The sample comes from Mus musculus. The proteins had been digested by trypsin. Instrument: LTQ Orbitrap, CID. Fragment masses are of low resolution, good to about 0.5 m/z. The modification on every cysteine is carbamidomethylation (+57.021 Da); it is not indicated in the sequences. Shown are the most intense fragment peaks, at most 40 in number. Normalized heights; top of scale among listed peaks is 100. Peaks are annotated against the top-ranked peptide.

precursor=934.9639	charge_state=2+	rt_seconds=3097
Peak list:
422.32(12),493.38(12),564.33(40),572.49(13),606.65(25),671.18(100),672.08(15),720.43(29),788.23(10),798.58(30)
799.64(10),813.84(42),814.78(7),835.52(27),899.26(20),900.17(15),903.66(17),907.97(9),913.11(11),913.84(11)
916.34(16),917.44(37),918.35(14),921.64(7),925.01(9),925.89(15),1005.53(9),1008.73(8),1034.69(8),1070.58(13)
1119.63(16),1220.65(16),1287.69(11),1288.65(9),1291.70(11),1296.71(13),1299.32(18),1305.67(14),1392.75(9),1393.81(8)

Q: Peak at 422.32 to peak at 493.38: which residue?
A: Spacing 71.06 -> alanine (A), residue mass 71.04.

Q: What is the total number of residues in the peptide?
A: Its length is 18 residues.

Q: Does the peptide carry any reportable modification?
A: No.

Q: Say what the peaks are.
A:
422.32,y3 +SCR
493.38,y4 +A
564.33,y5 +A
720.43,y7 +GV
835.52,y8 +D
1005.53,y10 +AV
1119.63,y11 +N
1220.65,y12 +T
1291.70,y13 +A
1392.75,y14 +T
1034.69,b10
1305.67,b13 +DGV
1287.69,b13-H2O
917.44,y9-NH3 or b9-H2O
925.89,precursor-H2O^2
1288.65,b13-H2O isotope
1393.81,y14 isotope

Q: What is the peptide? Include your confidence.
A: IYSITATNAVDGVAASCR
Confidence: very high, 99%

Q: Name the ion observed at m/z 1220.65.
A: At m/z 1220.65 the ion is y12, which denotes the last 12 residues (TNAVDGVAASCR), charge 1+.

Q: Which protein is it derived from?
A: Endosome/lysosome-associated apoptosis and autophagy regulator family member 2 (Elapor2, Q3UZV7), residues 587 to 604.

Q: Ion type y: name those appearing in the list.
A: y3, y4, y5, y7, y8, y10, y11, y12, y13 and y14.

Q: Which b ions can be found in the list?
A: b10 and b13.